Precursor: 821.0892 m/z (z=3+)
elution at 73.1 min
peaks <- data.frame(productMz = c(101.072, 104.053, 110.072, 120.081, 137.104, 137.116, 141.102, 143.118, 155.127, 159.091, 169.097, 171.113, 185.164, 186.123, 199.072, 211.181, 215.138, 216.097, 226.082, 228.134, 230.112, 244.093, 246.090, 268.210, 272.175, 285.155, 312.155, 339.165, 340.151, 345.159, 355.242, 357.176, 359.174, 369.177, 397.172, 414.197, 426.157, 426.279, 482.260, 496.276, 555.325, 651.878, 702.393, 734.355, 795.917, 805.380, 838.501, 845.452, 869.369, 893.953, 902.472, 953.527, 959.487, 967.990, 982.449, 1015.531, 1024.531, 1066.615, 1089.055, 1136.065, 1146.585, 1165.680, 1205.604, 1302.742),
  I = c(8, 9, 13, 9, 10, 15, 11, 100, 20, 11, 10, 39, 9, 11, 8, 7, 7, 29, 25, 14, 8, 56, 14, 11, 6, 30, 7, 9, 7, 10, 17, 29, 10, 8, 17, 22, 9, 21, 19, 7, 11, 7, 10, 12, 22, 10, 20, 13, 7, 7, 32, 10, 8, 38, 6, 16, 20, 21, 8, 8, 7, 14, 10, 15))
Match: GLNELMNVC[+57.0215]QHVLDK[+8.0142]FEASIK[+8.0142]
Certainty: 0.99
Alternatives: n/a
Formula: C94[13C]12H173N25[15N]4O33S2
Precursor error: -0.7 ppm
Share of listed intensity explained: 80%
Bonds covered: 18 of 20
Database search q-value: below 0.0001
What each peak is:
  143.118 a2
  244.093 internal NE
  171.113 b2
  967.990 y16^2+
  902.472 y15^2+
  285.155 b3
  216.097 internal NE-28
  357.176 internal LNE
  226.082 internal NE-18
  795.917 y13^2+
  414.197 b4
  426.279 y4
  1066.615 y9
  1024.531 y17^2+
  155.127 y1
  838.501 y7
  355.242 y3
  397.172 b4-17
  1015.531 y17-18^2+
  1302.742 y11
  137.116 y1-18
  228.134 internal LN
  246.090 internal MN
  1165.680 y10
  110.072 imm H
  845.452 y14^2+
  268.210 y2
  555.325 y5
  953.527 y8
  359.174 internal LMN
  702.393 y6
  345.159 internal MNV
  104.053 imm M
  426.157 internal C[+57.0215]QH
  120.081 imm F
  339.165 internal LNE-18
  1089.055 y18^2+
  101.072 imm Q
  959.487 y16-17^2+
  651.878 y11^2+
  893.953 y15-17^2+

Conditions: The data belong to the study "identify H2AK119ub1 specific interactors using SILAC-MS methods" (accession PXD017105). The sample material stems from Homo sapiens. Sample details: strain: HEK293T; material: nuclear extract pull-down; extract: mononucleosome pull-down, in-gel digest; bait: H2AK119ub1 mononucleosome and unmodified H2A mononucleosome mixed. Cleavage enzyme: trypsin. Spectra were recorded on Q Exactive using HCD fragmentation.